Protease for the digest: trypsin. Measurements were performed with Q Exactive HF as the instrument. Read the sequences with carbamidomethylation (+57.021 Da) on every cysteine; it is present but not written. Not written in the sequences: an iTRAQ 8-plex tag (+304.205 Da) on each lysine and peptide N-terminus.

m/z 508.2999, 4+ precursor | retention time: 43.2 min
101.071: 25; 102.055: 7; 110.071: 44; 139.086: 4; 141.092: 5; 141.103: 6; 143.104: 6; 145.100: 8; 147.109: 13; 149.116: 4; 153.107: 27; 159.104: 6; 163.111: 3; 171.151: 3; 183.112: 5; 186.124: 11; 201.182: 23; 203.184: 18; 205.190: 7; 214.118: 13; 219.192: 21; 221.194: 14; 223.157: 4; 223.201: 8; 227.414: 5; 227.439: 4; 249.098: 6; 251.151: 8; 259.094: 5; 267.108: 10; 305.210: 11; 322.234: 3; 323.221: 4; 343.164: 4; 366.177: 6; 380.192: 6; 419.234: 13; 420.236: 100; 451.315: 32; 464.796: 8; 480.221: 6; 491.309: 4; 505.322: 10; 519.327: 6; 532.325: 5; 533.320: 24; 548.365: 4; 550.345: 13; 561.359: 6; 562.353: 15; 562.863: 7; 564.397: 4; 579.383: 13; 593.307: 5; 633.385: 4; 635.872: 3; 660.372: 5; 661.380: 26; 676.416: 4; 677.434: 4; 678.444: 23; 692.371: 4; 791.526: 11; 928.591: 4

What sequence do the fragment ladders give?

The precursor sits at m/z 508.2999 with charge 4+, so the neutral mass is 2029.170 Da.

y ions, from the C-terminus, starting at water plus a proton (19.018):
y1 451.315: +432.297 = K(+304.21)
y2 579.383: +128.068 = Q
y3 678.444: +99.061 = V
y4 791.526: +113.082 = L/I
y5 928.591: +137.065 = H
Remainder from the last y ion to MH+: 1101.59 = residues not identified by this step

The b series goes from the N-terminus, and its starting value is a proton (1.007):
b1 420.236: +419.229 = D with the terminal +304.21
b2 533.320: +113.084 = L/I
b3 661.380: +128.060 = Q

From b 661.380, y 928.591 and the neutral mass: 441.21 = residues not identified by this step

So far the sequence reads DLQ[441.21]HLVQK, with masses in place of the unread parts. Read L as L or I.

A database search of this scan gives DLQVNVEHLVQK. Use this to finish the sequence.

441.21 = VNVE (calculated 441.222)
Total: 2029.178 Da calculated, 2029.170 Da from the precursor.

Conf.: 99%
Matched peaks:
y1 451.315
y2 579.383
y3 678.444
y4 791.526
y5 928.591
y5^2 464.796
y8^2 635.872
b1 420.236
b2 533.320
b3 661.380
y2-NH3 562.353
a2 505.322
a3 633.385
internal-VN-CO 186.124
internal-VN 214.118
internal-EH-H2O 249.098
internal-HL 251.151
internal-EH 267.108
internal-VEH 366.177
internal-EHL 380.192
internal-NVEH 480.221
imm(Q) 101.071
imm(E) 102.055
imm(H) 110.071
intact tag 305.210